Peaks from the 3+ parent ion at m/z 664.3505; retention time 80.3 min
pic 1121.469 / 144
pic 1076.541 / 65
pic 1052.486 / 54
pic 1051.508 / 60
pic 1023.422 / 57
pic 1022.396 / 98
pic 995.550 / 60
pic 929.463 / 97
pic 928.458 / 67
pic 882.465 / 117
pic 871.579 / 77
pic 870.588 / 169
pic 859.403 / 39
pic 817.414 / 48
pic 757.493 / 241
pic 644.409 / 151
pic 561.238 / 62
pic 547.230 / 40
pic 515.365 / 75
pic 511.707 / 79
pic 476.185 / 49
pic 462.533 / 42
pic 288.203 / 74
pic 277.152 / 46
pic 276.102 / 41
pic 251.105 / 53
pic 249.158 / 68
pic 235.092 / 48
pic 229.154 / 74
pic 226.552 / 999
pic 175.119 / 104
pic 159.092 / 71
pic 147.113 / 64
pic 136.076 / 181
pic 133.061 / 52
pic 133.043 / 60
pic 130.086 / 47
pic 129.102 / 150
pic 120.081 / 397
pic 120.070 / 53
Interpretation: SM(+15.99)DDRIGC(+57.02)AVIIEVLKR
Match probability: 90%
Chemical formula: C83H147N25O27S2
Theoretical neutral mass: 1990.0340 Da
Mass error: -2.2 ppm
Backbone bonds with an ion: 7 of 16
Annotated peaks: 757.493 = y6, 644.409 = y5, 1121.469 = b10, 175.119 = y1, 1022.396 = b9, 511.707 = b9++, 515.365 = y4, 561.238 = b10++, 133.043 = C(cam) immonium, 476.185 = b8++

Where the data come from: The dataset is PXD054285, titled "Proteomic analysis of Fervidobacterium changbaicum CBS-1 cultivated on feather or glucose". The origin of the sample is Fervidobacterium changbaicum. Sample details: strain: CBS-1; genome: CP026721. Enzymatic digestion was performed using trypsin. Data were collected on Orbitrap Exploris 480.